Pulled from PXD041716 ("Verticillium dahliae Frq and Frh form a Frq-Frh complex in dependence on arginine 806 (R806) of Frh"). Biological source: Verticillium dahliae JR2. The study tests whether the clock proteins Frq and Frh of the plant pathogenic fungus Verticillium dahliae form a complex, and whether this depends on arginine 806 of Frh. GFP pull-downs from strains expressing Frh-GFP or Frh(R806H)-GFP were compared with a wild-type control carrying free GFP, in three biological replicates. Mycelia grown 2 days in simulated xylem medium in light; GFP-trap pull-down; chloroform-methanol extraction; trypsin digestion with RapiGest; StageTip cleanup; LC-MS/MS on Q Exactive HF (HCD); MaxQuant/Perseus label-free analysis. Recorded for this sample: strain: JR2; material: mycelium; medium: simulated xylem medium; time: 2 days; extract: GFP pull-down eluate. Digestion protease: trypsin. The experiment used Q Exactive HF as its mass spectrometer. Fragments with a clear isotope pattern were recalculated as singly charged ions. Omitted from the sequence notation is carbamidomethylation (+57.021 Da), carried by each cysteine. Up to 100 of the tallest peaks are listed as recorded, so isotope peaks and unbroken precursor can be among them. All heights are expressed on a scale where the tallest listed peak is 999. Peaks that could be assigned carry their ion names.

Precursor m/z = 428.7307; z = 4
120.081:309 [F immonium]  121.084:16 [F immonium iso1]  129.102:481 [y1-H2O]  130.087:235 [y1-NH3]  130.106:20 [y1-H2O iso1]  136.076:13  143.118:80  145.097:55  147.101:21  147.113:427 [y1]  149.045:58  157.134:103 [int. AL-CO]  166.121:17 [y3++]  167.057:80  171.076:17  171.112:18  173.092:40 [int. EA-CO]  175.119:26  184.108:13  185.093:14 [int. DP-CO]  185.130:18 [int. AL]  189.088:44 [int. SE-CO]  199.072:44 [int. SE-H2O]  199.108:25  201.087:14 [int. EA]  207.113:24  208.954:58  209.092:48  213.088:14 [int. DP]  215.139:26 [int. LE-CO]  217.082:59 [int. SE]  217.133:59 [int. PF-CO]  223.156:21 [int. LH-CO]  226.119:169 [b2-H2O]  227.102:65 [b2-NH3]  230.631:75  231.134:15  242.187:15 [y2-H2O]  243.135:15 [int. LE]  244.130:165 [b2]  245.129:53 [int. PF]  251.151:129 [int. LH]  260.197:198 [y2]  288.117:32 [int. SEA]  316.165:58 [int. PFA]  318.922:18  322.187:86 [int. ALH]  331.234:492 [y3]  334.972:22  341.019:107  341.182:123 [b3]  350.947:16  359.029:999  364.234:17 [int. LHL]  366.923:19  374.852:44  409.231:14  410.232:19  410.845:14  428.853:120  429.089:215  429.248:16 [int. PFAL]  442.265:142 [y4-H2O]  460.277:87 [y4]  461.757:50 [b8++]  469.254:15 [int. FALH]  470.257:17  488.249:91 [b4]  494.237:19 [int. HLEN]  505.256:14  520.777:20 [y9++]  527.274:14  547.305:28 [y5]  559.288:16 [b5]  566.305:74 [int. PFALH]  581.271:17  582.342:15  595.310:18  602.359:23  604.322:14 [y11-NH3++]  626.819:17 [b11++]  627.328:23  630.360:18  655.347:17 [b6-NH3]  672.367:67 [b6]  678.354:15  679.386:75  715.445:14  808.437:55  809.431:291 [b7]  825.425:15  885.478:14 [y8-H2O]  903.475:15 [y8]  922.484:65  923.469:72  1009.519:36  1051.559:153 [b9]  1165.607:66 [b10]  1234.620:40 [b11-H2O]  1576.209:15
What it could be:
1. KDPFALHLENSEALK (99%)
Mods: none
Formula: C77H122N20O24
Monoisotopic mass: 1710.8941 Da
Intensity explained: 64%
Backbone bonds with an ion: 13 of 14
Neutral mass: 1710.894 Da
Stretches of unproven order: K1-D2